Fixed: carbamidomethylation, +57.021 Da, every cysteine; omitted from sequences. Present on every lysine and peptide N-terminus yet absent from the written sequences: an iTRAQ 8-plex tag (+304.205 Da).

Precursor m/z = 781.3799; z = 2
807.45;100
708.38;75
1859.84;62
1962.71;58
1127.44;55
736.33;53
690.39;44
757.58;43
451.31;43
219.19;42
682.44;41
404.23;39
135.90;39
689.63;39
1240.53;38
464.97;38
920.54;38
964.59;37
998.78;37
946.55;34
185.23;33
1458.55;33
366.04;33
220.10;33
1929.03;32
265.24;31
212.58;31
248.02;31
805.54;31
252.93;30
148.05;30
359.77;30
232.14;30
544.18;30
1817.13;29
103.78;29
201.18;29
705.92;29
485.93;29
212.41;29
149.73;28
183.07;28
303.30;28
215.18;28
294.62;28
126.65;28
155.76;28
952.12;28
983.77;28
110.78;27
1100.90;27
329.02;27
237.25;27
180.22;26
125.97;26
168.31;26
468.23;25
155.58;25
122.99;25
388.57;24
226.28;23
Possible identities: {"RT[Phospho]IVEQM[Oxidation]RE": 0.99}
Molecular formula: C54[13C]7H109N19[15N]O23PS | Calculated mass: 1560.7638 Da | Precursor mass error: -11.9 ppm | Share of listed intensity explained: 18% | Measured neutral mass: 1560.745 Da | Residues whose order the peaks leave open: R1-T2, M7-R8
Fragment annotation: y1 at 148.05, y3 at 451.31, y5 at 708.38, y6 at 807.45, y6^2 at 404.23, y7 at 920.54, b5 at 983.77, b2-H3PO4 at 544.18

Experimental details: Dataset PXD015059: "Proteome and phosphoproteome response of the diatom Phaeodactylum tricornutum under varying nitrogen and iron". Sample origin: Phaeodactylum tricornutum. Conditions of this sample: material: cells; fraction: fraction 2. Run on LTQ Orbitrap Velos. The fragment scans are low resolution (about ±0.5 m/z).